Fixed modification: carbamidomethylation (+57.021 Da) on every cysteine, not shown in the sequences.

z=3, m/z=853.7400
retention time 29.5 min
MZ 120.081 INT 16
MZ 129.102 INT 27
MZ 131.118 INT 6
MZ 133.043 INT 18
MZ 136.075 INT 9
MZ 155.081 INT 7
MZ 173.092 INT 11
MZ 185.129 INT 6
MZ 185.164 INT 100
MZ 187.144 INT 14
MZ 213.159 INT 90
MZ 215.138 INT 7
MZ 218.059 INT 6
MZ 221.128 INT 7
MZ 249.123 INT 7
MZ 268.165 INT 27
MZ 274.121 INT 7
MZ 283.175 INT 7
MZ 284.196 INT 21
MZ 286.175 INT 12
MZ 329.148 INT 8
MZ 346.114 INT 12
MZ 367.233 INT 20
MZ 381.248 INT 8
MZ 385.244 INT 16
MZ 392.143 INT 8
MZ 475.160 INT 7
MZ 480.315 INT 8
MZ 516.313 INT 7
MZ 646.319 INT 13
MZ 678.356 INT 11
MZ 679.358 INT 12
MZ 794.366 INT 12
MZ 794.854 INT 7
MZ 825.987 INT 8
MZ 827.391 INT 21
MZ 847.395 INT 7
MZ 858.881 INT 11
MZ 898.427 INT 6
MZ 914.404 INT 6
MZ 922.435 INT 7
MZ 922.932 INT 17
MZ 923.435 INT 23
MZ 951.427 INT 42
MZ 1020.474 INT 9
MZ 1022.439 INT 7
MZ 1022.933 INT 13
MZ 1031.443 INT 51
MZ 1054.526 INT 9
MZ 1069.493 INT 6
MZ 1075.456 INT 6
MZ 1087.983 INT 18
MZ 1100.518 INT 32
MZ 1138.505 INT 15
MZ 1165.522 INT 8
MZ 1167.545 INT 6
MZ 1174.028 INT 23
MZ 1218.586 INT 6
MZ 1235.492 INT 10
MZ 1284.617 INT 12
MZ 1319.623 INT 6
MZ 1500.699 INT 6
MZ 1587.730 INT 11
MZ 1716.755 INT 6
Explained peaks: 329.148 (y2+), 827.391 (y7+), 898.427 (y8+), 1054.526 (y9+), 1284.617 (y11+), 1500.699 (y13+), 1587.730 (y14+), 794.366 (y14++), 1716.755 (y15+), 858.881 (y15++), 951.427 (y17++), 1031.443 (y18++), 1087.983 (y19++), 1138.505 (y20++), 1174.028 (y21++), 213.159 (b2+), 284.196 (b3+), 385.244 (b4+), 914.404 (y16-NH3++), 1022.439 (y18-H2O++), 1022.933 (y18-NH3++), 1165.522 (y21-NH3++), 367.233 (b4-H2O+), 480.315 (b5-H2O+), 185.164 (a2+), 155.081 (int(PG)), 173.092 (int(AT)), 185.129 (int(LA)), 187.144 (int(TL-CO)), 215.138 (int(TL)), 218.059 (int(CG)), 221.128 (int(TF-CO)), 249.123 (int(TF)), 268.165 (int(LAT-H2O)), 274.121 (int(LC)), 283.175 (int(PGK)), 286.175 (int(LAT)), 475.160 (int(CGQE)), 646.319 (int(PGKDTF)), 120.081 (imm F), 133.043 (imm C(cam)), 136.075 (imm Y)
Putative IDs:
1. VLATLCGQESTDTERAPGKDTFY	confident
Elemental formula: C109H171N29O40S; Explained intensity: 75%; Species: Homo sapiens; Neutral mass: 2558.198 Da

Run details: The material is from Homo sapiens. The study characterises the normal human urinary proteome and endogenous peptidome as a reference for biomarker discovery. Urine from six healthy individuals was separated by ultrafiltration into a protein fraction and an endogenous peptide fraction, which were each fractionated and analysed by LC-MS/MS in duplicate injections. Recorded for this sample: material: urine; clinical group: healthy; extract: protein fraction (ultrafiltration retentate, digested); fraction: fraction 6; method: LC-MS/MS, Q Exactive. Fragmentation was done with HCD.